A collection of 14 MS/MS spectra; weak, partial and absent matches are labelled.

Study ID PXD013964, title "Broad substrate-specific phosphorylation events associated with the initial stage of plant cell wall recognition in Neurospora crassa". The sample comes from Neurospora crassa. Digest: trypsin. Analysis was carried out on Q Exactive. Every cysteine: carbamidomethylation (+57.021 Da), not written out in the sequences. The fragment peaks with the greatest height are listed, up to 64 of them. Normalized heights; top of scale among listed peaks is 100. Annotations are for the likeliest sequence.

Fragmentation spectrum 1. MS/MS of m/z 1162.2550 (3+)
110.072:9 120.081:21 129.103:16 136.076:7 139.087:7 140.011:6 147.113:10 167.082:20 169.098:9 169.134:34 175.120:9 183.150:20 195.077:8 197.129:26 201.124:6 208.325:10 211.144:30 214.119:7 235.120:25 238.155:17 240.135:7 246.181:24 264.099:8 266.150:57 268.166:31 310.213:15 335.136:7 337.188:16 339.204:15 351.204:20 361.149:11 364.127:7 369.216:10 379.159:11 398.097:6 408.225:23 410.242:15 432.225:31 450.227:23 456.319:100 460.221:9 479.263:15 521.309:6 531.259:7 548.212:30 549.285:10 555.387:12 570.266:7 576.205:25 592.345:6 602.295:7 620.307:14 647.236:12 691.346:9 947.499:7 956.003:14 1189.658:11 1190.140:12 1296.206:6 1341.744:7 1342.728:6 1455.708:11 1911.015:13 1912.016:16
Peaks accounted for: 147.113 [y1 +K], 246.181 [y2 +V], 456.319 [y4 +PI], 555.387 [y5 +V], 1341.744 [y12], 1911.015 [y17], 956.003 [y17++], 1189.658 [y22++], 1296.206 [y25++ +AAA], 129.103 [y1-H2O], 947.499 [y17-NH3++], 1455.708 [b15-H2O], 214.119 [int(AAA)], 240.135 [int(AAP)], 268.166 [int(PVA)], 310.213 [int(VPI)], 339.204 [int(PVAA)], 364.127 [int(S(+79.97)PV)], 369.216 [int(PVAT)], 398.097 [int(ETS(+79.97))], 410.242 [int(NVVP)], 570.266 [int(PHTFS)], 110.072 [immonium H], 120.081 [immonium F], 1912.016 [y17 isotope]
Assignment: AARETS(+79.97)PVAAAPVATVPHTFSPDDFVNVVPIVK with an M+2 precursor
Confidence: 70%
Competing matches: AARET(+79.97)SPVAAAPVATVPHTFSPDDFVNVVPIVK with an M+2 precursor, 15%
Too few site-determining ions to place the modification firmly.
Source protein: Clustered mitochondria protein homolog (clu1, Q7RY84)

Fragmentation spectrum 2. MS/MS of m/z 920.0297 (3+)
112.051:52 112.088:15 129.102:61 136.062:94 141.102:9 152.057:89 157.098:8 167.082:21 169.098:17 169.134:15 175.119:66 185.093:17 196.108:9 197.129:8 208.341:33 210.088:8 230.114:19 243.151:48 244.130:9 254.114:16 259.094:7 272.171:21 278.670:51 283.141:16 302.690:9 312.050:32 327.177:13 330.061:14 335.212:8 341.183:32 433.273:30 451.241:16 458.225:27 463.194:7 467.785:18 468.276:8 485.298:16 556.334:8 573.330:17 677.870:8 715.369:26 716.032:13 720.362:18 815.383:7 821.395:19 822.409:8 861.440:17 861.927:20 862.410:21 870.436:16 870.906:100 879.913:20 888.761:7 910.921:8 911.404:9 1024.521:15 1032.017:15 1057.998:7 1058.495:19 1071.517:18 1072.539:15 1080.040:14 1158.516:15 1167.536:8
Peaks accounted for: 175.119 [y1 +R], 112.088 [immonium R-NH3]
Assignment: TGSASHLNGDSSDSSFEVY(+79.97)DEETSR with an M+1 precursor
Confidence: 10%
Competing matches: TGSASHLN(+0.98)GDSSDSSFEVY(+79.97)DEETSR, 5%; T(+79.97)GSASHLNGDSSDSSFEVYDEETSR with an M+1 precursor, 5%; TGS(+79.97)ASHLNGDSSDSSFEVYDEETSR with an M+1 precursor, 5%

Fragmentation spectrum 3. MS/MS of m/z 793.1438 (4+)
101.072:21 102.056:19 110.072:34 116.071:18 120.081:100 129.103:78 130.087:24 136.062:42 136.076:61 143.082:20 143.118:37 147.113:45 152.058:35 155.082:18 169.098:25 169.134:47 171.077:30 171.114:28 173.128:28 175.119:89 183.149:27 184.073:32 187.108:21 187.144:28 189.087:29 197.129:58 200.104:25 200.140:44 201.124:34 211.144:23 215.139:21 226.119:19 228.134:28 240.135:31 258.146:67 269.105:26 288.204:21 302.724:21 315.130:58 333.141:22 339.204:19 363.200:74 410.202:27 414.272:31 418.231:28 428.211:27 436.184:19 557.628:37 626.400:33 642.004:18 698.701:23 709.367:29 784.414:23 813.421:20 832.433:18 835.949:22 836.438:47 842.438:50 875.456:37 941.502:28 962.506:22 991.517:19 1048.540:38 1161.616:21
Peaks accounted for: 175.119 [y1 +R], 363.200 [y3 +ST], 709.367 [y13++], 835.949 [y15++ +PR], 557.628 [y15+++], 189.087 [b2 +ST], 333.141 [b4 +SG], 962.506 [y18-H3PO4++], 171.077 [b2-H2O], 315.130 [b4-H2O], 428.211 [b5-H2O], 875.456 [b19-H3PO4++], 226.119 [int(PGA)], 240.135 [int(SGL-H2O)], 258.146 [int(SGL)], 120.081 [immonium F]
Assignment: STSGLVSSGTVGLPSS(+79.97)PRPGANRFPSLDSTR with an M+2 precursor
Confidence: 60%
Competing matches: STSGLVSSGTVGLPS(+79.97)SPRPGANRFPSLDSTR with an M+2 precursor, 15%; STSGLVS(+79.97)SGTVGLPSSPRPGANRFPSLDSTR with an M+2 precursor, 5%
Too few site-determining ions to place the modification firmly.

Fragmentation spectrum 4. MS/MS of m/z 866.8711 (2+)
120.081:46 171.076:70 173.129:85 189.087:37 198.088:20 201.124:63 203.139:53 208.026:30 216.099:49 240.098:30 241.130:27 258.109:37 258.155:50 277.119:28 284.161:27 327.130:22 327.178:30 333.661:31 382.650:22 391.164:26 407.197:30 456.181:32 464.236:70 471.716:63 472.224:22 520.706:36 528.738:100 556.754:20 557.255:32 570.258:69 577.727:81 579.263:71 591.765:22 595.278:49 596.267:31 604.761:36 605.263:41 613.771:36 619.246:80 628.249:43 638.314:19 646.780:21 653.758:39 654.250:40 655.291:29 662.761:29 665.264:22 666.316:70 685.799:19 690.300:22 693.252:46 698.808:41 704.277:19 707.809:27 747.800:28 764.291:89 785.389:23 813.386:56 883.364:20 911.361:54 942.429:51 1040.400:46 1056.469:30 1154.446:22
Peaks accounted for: 203.139 [y2 +IA], 258.155 [b2 +TR], 693.252 [b5 +S(+79.97)HM], 764.291 [b6 +A], 911.361 [b7 +F], 456.181 [b7++], 1040.400 [b8 +E], 520.706 [b8++], 1154.446 [b9 +N], 577.727 [b9++], 628.249 [b10++ +T], 241.130 [b2-NH3], 327.178 [b3-H3PO4], 464.236 [b4-H3PO4], 595.278 [b5-H3PO4], 666.316 [b6-H3PO4], 813.386 [b7-H3PO4], 407.197 [b7-H3PO4++], 942.429 [b8-H3PO4], 471.716 [b8-H3PO4++], 1056.469 [b9-H3PO4], 528.738 [b9-H3PO4++], 579.263 [b10-H3PO4++], 619.246 [b10-H2O++], 662.761 [b11-H2O++], 883.364 [a7], 171.076 [int(TS-H2O)], 173.129 [int(SI-CO)], 189.087 [int(TS)], 198.088 [int(NT-H2O)], 201.124 [int(SI)], 216.099 [int(NT)], 277.119 [int(FE)], 391.164 [int(FEN)], 120.081 [immonium F]
Assignment: TRS(+79.97)HMAFENTSTSIA
Confidence: 95%
Competing matches: T(+79.97)RSHMAFENTSTSIA, 5%
Too few site-determining ions to place the modification firmly.
Modified residues: phosphorylation on S3; Calculated monoisotopic mass: 1731.7288 Da; Source protein: UTP--glucose-1-phosphate uridylyltransferase (NCU02797, Q7SEL5)

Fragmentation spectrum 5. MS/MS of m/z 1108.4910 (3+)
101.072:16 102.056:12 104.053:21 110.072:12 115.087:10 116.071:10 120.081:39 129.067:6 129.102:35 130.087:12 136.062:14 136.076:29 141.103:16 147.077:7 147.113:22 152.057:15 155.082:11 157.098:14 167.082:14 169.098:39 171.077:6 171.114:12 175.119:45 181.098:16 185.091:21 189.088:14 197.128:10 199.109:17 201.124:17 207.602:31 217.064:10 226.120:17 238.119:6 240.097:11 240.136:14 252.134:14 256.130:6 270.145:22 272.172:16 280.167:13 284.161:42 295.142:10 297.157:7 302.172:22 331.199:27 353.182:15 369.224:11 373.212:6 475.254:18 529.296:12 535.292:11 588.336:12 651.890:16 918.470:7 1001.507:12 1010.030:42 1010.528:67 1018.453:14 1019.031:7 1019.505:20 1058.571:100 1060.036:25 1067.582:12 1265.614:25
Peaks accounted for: 175.119 [y1 +R], 535.292 [y5], 189.088 [b2 +ST], 302.172 [b3 +I], 373.212 [b4 +A], 918.470 [y10-H3PO4], 1265.614 [y13-H3PO4], 171.077 [b2-H2O], 284.161 [b3-H2O], 102.056 [immonium E], 104.053 [immonium M], 110.072 [immonium H], 136.076 [immonium Y]
Assignment: STIAPTVVTDHETSCSMAAPSYGASS(+79.97)VTGTTR with an M+1 precursor
Confidence: 30%
Competing matches: STIAPTVVTDHETSCSMAAPSYGAS(+79.97)SVTGTTR with an M+1 precursor, 25%
Too few site-determining ions to place the modification firmly.

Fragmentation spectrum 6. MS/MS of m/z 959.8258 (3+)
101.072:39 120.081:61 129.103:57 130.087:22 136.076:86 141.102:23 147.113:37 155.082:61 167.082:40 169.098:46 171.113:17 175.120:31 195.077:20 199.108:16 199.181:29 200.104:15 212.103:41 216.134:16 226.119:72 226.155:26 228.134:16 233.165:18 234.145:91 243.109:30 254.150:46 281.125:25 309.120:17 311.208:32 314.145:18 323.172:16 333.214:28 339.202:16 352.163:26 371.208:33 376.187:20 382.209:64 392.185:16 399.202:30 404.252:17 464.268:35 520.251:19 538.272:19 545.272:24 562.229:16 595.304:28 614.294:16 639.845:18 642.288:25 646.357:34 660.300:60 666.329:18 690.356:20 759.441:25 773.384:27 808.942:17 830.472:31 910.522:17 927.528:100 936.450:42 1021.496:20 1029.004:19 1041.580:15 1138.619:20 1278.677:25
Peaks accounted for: 147.113 [y1 +K], 234.145 [y2 +S], 333.214 [y3 +V], 404.252 [y4 +A], 646.357 [y6 +NQ], 759.441 [y7 +L], 830.472 [y8 +A], 927.528 [y9 +P], 464.268 [y9++], 1041.580 [y10 +N], 1138.619 [y11 +P], 129.103 [y1-H2O], 130.087 [y1-NH3], 216.134 [y2-H2O], 1278.677 [y13-H3PO4], 639.845 [y13-H3PO4++], 808.942 [y17-H3PO4++], 199.181 [a2], 226.119 [int(PAG)], 254.150 [int(PGV)], 314.145 [int(NQA)], 339.202 [int(PAGI)], 382.209 [int(PGVQ)], 392.185 [int(YDI)], 545.272 [int(PGVQY)], 660.300 [int(PGVQYD)], 101.072 [immonium Q], 136.076 [immonium Y]
Assignment: LLPGVQYDIYPAGIAS(+79.97)PNPALNQAVSK with an M+1 precursor
Confidence: 90%
Modified residues: phosphorylation on S16; Calculated monoisotopic mass: 2875.4521 Da; Source protein: MIF4G domain-containing protein (NCU07868, U9WGE0)

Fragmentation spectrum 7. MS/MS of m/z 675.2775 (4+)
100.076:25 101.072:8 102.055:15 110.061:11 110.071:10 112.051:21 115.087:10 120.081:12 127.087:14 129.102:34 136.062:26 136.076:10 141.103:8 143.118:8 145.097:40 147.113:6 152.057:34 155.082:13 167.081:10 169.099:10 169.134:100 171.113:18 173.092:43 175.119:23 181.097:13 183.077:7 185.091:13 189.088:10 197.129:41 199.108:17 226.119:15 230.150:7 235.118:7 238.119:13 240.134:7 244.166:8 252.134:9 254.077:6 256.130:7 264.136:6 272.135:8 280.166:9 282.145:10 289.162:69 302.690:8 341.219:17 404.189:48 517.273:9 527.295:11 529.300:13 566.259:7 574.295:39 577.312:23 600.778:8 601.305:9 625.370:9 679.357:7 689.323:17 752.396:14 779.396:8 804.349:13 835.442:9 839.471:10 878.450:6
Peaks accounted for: 175.119 [y1 +R], 289.162 [y2 +N], 404.189 [y3 +D], 517.273 [y4 +I], 574.295 [y5 +G], 689.323 [y6 +D], 804.349 [y7 +D], 173.092 [b2 +AT], 272.135 [y2-NH3], 155.082 [b2-H2O], 252.134 [b3-H2O], 145.097 [a2], 529.300 [int(PTTTK)], 102.055 [immonium E], 136.076 [immonium Y]
Assignment: ATPVPTTTKPAS(+79.97)YS(+79.97)SDEDDGIDNR with an M+1 precursor
Confidence: 5%
Competing matches: ATPVPTTTKPAS(+79.97)YSS(+79.97)DEDDGIDNR with an M+1 precursor, 5%; ATPVPTTTKPASYS(+79.97)S(+79.97)DEDDGIDNR with an M+1 precursor, 5%; ATPVPT(+79.97)TTKPAS(+79.97)YSSDEDDGIDNR with an M+1 precursor, 5%
Too few site-determining ions to place the modification firmly.

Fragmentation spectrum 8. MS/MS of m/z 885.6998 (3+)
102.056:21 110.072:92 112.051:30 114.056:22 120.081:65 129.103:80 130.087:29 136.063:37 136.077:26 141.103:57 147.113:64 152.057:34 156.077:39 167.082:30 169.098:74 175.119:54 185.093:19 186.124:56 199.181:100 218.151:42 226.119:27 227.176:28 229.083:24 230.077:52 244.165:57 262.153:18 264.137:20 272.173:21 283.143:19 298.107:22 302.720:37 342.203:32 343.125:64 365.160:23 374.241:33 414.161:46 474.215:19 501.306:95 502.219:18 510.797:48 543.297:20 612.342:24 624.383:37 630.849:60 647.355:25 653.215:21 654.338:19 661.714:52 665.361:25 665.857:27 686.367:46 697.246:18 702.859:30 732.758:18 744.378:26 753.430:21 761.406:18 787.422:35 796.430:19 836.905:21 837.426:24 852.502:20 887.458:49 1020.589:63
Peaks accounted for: 147.113 [y1 +K], 374.241 [y3 +NI], 244.165 [y4++ +L], 624.383 [y5 +H], 753.430 [y6 +E], 852.502 [y7 +V], 1020.589 [y9 +PA], 510.797 [y9++], 129.103 [y1-H2O], 130.087 [y1-NH3], 665.857 [y13-H2O++], 647.355 [int(PAVEHL)], 102.056 [immonium E], 110.072 [immonium H]
Assignment: ADNAEN(+0.98)GS(+79.97)GNAGS(+79.97)DAAAPAVEHLNIK with an M+1 precursor
Confidence: 40%
Competing matches: ADNAENGS(+79.97)GNAGS(+79.97)DAAAPAVEHLNIK with an M+2 precursor, 35%; ADN(+0.98)AENGS(+79.97)GNAGS(+79.97)DAAAPAVEHLNIK with an M+1 precursor, 5%; ADNAENGS(+79.97)GN(+0.98)AGS(+79.97)DAAAPAVEHLNIK with an M+1 precursor, 5%
Deamidation and a 13C precursor both add about 1 Da.
Source protein: SMT3 (NCU09813, V5IRJ6)

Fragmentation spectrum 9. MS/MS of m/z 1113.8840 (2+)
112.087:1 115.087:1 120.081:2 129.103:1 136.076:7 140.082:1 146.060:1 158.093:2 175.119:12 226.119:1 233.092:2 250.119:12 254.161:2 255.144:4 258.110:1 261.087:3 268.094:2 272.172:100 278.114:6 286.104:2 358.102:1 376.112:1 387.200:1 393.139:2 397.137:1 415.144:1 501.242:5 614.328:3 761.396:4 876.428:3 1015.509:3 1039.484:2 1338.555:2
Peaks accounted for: 175.119 [y1 +R], 272.172 [y2 +P], 387.200 [y3 +D], 501.242 [y4 +N], 614.328 [y5 +I], 761.396 [y6 +F], 876.428 [y7 +D], 1039.484 [y8 +Y], 278.114 [b2 +NY], 393.139 [b3 +D], 158.093 [y1-NH3], 254.161 [y2-H2O], 255.144 [y2-NH3], 1338.555 [y11-H3PO4], 261.087 [b2-NH3], 376.112 [b3-NH3], 250.119 [a2], 112.087 [immonium R-NH3], 120.081 [immonium F], 136.076 [immonium Y]
Assignment: NYDS(+79.97)TEDS(+79.97)DYDFINDPR with an M+1 precursor
Confidence: 65%
Competing matches: NYDST(+79.97)EDS(+79.97)DYDFINDPR with an M+1 precursor, 30%
Too few site-determining ions to place the modification firmly.
Source protein: Uncharacterized protein (NCU01881, V5IQP0)

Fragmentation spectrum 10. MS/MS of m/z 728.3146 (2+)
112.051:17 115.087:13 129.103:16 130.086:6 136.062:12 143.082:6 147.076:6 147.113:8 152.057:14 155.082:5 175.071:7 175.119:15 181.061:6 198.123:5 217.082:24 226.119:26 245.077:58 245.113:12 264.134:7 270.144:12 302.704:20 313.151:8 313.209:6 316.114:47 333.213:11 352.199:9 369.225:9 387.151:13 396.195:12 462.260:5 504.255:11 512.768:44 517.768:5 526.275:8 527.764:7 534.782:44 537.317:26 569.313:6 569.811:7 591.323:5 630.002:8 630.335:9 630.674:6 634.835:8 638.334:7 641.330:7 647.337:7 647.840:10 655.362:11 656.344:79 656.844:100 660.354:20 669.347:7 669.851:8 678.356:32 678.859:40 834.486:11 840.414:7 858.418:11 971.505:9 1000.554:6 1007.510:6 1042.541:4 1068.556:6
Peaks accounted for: 147.113 [y1 +K], 333.213 [y3 +SV], 462.260 [y4 +E], 660.354 [y6 +PT], 245.077 [b2 +DE], 316.114 [b3 +A], 387.151 [b4 +A], 129.103 [y1-H2O], 130.086 [y1-NH3], 858.418 [y8-H3PO4], 971.505 [y9-H3PO4], 1042.541 [y10-H3PO4], 217.082 [a2]
Assignment: DEAALES(+79.97)PTESVK
Confidence: 99%
Modified residues: phosphorylation on S7; Calculated monoisotopic mass: 1454.6178 Da; Source protein: Uncharacterized protein (NCU02080, Q7SEY4)

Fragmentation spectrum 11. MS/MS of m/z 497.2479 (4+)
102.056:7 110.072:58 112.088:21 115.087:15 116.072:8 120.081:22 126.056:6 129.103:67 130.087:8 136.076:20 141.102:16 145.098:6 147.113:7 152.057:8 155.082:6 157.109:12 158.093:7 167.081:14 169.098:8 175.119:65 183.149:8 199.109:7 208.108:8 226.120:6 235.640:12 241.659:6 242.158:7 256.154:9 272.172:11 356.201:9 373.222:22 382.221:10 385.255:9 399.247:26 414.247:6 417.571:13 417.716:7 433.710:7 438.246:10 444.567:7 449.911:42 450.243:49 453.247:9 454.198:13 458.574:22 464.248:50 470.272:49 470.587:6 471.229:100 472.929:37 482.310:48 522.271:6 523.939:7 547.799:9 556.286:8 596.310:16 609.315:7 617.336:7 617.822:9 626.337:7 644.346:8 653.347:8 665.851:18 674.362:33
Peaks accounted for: 175.119 [y1 +R], 385.255 [y3 +PL], 482.310 [y4 +P], 241.659 [y4++], 417.571 [y10+++], 356.201 [b4], 471.229 [b5 +D], 157.109 [y1-H2O], 158.093 [y1-NH3], 617.336 [y10-NH3++], 454.198 [b5-NH3], 102.056 [immonium E], 112.088 [immonium R-NH3]
Assignment: RAAGDPS(+79.97)PERTERPPLR with an M+1 precursor
Confidence: 70%
Competing matches: RAAGDPSPERT(+79.97)ERPPLR with an M+1 precursor, 10%
Too few site-determining ions to place the modification firmly.

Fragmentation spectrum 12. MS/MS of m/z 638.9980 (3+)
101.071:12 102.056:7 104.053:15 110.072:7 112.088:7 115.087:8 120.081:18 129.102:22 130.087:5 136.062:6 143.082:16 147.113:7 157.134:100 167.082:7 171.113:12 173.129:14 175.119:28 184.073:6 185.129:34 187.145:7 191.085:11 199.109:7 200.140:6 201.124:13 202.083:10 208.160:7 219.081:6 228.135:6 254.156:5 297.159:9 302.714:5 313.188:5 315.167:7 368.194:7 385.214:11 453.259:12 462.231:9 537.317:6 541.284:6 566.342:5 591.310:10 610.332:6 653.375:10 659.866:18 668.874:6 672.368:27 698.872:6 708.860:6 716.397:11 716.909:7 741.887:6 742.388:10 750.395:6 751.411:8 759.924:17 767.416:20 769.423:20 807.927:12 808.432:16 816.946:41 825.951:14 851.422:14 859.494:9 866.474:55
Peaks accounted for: 175.119 [y1 +R], 462.231 [y4 +TGE], 672.368 [y6 +PI], 769.423 [y7 +P], 385.214 [y7++], 866.474 [y8 +P], 708.860 [y12++], 185.129 [b2 +AL], 751.411 [y7-H2O], 610.332 [y11-H3PO4++], 659.866 [y12-H3PO4++], 759.924 [y14-H3PO4++], 816.946 [y15-H3PO4++], 368.194 [b4-H2O], 157.134 [a2], 173.129 [int(SI-CO)], 184.073 [int(NS-H2O)], 200.140 [int(LN-CO)], 201.124 [int(SI)], 202.083 [int(NS)], 228.135 [int(LN)], 315.167 [int(LNS)], 101.071 [immonium Q], 102.056 [immonium E], 112.088 [immonium R-NH3]
Assignment: ALNSIVRQS(+79.97)PPPITGER
Confidence: 99%
Modified residues: phosphorylation on S9; Calculated monoisotopic mass: 1913.9724 Da; Source protein: CBM21 domain-containing protein (NCU08779, U9W3Q8)

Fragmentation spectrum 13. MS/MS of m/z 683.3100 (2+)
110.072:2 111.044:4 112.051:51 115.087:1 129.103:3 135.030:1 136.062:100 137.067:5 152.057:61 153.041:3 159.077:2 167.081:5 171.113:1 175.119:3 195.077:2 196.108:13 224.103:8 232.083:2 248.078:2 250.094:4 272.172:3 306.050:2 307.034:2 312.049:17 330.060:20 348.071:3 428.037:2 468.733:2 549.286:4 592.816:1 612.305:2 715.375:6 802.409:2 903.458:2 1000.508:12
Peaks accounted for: 175.119 [y1 +R], 715.375 [y7], 802.409 [y8 +S], 903.458 [y9 +T], 1000.508 [y10 +P], 549.286 [y11++ +P]
Assignment: TS(+79.97)PPTSPTTSPGR
Confidence: 70%
Competing matches: T(+79.97)SPPTSPTTSPGR, 20%
Too few site-determining ions to place the modification firmly.
Source protein: Protein efr-3 (efr-3, Q7SHX8)

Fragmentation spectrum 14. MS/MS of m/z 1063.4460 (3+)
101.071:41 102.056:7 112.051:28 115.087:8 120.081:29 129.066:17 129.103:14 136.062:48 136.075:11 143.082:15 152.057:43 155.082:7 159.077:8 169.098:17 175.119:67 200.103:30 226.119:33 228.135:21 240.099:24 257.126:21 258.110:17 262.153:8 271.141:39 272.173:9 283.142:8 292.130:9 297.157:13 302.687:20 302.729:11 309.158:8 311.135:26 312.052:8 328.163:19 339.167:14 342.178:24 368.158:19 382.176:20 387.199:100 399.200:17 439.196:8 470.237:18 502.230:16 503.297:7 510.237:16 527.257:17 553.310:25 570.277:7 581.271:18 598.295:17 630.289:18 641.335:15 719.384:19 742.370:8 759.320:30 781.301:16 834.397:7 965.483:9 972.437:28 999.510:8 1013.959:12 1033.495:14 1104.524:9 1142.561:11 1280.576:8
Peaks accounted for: 175.119 [y1 +R], 387.199 [y3 +PD], 502.230 [y4 +D], 630.289 [y5 +Q], 759.320 [y6 +E], 972.437 [y8 +NV], 1142.561 [y10 +GI], 143.082 [b2 +AA], 271.141 [b3 +Q], 342.178 [b4 +A], 470.237 [b5 +Q], 527.257 [b6 +G], 598.295 [b7 +A], 510.237 [b6-NH3], 581.271 [b7-NH3], 115.087 [a2], 226.119 [int(GAP)], 257.126 [int(AQG)], 328.163 [int(QAQ)], 399.200 [int(AQAQ)], 101.071 [immonium Q], 102.056 [immonium E]
Assignment: AAQAQGAPMTPGAMNVSQS(+79.97)S(+79.97)GINVEQDPDR with an M+1 precursor
Confidence: 20%
Competing matches: AAQAQGAPMTPGAMNVS(+79.97)QSS(+79.97)GINVEQDPDR with an M+1 precursor, 15%; AAQAQGAPMT(+79.97)PGAMNVSQS(+79.97)SGINVEQDPDR with an M+1 precursor, 15%; AAQAQGAPMT(+79.97)PGAMNVSQSS(+79.97)GINVEQDPDR with an M+1 precursor, 15%
Too few site-determining ions to place the modification firmly.